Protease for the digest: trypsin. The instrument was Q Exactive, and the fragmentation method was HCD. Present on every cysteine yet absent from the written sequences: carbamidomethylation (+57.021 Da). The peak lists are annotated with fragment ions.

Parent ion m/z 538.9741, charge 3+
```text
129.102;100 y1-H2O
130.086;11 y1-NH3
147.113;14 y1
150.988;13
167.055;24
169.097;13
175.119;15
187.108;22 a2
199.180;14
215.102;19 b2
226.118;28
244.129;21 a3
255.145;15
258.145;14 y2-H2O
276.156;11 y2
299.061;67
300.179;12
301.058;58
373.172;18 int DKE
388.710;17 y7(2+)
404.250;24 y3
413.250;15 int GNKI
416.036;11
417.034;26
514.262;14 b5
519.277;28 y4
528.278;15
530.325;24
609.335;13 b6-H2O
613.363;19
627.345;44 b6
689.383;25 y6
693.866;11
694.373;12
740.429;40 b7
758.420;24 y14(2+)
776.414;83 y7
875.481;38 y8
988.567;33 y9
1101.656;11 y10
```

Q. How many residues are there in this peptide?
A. Number of residues: 15.

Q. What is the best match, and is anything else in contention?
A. VDGNKIIVSGIDKEK, very strong

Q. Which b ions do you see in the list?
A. b2, b5, b6 and b7.